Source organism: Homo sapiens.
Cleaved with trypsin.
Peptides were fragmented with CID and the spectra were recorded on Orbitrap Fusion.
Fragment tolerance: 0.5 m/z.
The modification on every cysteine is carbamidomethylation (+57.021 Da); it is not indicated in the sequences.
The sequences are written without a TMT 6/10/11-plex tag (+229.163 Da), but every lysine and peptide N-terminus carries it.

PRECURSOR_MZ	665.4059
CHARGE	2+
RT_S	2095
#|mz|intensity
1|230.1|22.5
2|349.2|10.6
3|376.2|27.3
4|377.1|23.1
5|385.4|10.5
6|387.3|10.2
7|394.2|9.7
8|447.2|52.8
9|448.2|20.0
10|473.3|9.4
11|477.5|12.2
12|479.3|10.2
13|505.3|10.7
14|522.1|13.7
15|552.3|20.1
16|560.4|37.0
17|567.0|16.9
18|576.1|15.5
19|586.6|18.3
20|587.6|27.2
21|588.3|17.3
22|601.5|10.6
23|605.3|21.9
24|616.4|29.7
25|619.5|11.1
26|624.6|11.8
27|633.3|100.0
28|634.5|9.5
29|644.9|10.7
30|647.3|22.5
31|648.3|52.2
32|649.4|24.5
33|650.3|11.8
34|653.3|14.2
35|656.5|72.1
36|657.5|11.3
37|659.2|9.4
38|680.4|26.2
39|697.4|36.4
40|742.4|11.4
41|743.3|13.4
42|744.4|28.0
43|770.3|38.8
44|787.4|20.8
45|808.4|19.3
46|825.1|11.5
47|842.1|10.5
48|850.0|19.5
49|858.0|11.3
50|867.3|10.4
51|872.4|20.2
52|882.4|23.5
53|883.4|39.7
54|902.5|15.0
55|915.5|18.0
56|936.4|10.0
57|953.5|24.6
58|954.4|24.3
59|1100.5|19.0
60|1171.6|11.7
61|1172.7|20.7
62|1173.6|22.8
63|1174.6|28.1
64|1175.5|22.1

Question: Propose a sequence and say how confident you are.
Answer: FAGQHIAK, probability 0.99

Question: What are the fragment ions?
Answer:
m/z 349.2: a1
m/z 376.2: y1
m/z 377.1: b1
m/z 447.2: y2
m/z 448.2: b2
m/z 505.3: b3
m/z 560.4: y3
m/z 605.3: a4
m/z 633.3: b4
m/z 634.5: b4 M+1
m/z 656.5: precursor-H2O(2+)
m/z 680.4: y4-NH3
m/z 697.4: y4
m/z 770.3: b5
m/z 808.4: y5-NH3
m/z 882.4: y6
m/z 883.4: b6
m/z 936.4: b7-H2O or y7-NH3
m/z 953.5: y7